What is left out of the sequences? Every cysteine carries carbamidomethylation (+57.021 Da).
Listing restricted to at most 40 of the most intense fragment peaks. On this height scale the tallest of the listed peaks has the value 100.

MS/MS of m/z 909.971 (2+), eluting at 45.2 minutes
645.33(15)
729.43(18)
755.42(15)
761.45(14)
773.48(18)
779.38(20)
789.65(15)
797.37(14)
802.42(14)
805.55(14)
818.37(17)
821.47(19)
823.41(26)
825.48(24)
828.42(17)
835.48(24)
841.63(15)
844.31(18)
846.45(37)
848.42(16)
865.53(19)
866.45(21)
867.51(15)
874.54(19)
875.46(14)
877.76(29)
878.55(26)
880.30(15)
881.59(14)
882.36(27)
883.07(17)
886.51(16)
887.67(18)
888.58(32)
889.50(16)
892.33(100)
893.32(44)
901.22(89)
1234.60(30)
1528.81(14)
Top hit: GGTLEDSCLLQGLAISGK, 0.70
Precursor neutral mass: 1817.927 Da
Ion assignments:
mz,ion
645.33,y7
773.48,y8 +Q
886.51,y9 +L
881.59,y17++
1528.81,b15
755.42,y8-H2O
802.42,b8-H2O or y15++
901.22,parent-H2O++

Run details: Recorded for this sample: run type: standard; material: synthetic tryptic peptide pool. Instrument used: Orbitrap Fusion ETD. Fragmentation used: CID. Low-resolution MS/MS; allow 0.5 m/z on fragment masses. These are synthetic peptides, not a digest.